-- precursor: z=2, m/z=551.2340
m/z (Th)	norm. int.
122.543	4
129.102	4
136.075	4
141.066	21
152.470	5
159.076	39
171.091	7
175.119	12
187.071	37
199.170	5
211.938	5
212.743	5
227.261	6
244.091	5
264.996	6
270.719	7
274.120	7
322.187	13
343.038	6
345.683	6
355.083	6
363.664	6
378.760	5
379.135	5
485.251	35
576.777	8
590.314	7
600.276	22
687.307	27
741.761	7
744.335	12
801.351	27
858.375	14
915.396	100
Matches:
1) GEGGGGSDYFR, high
Calculated mass: 1100.4523 Da
Precursor mass error: +1.0 ppm
Explained intensity: 73%
Bond coverage: 9 of 10
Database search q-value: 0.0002
Residues the ladder does not order: G1-E2
Explained peaks:
136.075 → immonium Y
159.076 → a2
175.119 → y1
187.071 → b2
244.091 → b3
322.187 → y2
363.664 → y6-H2O++
485.251 → y3
600.276 → y4
687.307 → y5
744.335 → y6
801.351 → y7
858.375 → y8
915.396 → y9

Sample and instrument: The sample was taken from Candidatus Thiodictyon syntrophicum str. Cad16. Conditions of this sample: strain: Cad16T; genome: GCA_002813775.1; material: cells from in situ dialysis bag culture; medium: autotrophic Pfennig's medium II; setting: Lake Cadagno chemocline, in situ. The digest was prepared with trypsin. Tandem mass spectra were obtained on Q Exactive by means of HCD fragmentation.